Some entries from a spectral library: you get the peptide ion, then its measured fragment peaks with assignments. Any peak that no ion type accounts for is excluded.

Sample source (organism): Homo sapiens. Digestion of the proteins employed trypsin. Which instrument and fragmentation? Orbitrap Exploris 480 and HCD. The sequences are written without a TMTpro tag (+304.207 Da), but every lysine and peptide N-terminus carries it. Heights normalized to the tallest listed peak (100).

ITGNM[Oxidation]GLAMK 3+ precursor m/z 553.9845
143.118 <8%> = internal GL-CO / 171.113 <5%> = internal GL / 172.072 <7%> = internal GN / 175.090 <10%> = internal AM-CO
177.069 <8%> = internal M[Oxidation]G-CO / 203.085 <4%> = internal AM / 205.064 <8%> = internal M[Oxidation]G / 273.120 <6%> = internal TGN
305.215 <37%> = whole tag / 390.304 <14%> = a1 / 418.299 <59%> = b1 / 451.320 <78%> = y1
501.335 <4%> = b2-H2O / 519.346 <24%> = b2 / 558.357 <4%> = b3-H2O / 576.367 <33%> = b3
582.360 <50%> = y2 / 653.397 <59%> = y3 / 662.416 <14%> = a4 / 672.399 <4%> = b4-H2O
690.410 <100%> = b4 / 766.482 <4%> = y4 / 773.448 <5%> = b5-CH4SO / 830.469 <17%> = p++
837.447 <7%> = b5 / 877.438 <7%> = b6-NH3 / 894.467 <32%> = b6
Posterior probability: 99%

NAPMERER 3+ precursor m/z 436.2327
112.087 <23%> = R-NH3 immonium / 157.109 <5%> = y1-H2O / 158.092 <23%> = y1-NH3 / 175.119 <100%> = y1
286.152 <7%> = y2-H2O / 287.134 <6%> = y2-NH3 / 304.161 <34%> = y2 / 305.215 <18%> = whole tag
391.263 <5%> = a1 / 409.203 <8%> = y6++ / 419.258 <22%> = b1 / 443.236 <5%> = y3-NH3
462.300 <5%> = a2 / 490.295 <10%> = b2 / 572.278 <8%> = y4-NH3 / 703.320 <11%> = y5-NH3
800.372 <17%> = y6-NH3 / 817.395 <5%> = y6
Posterior probability: 98%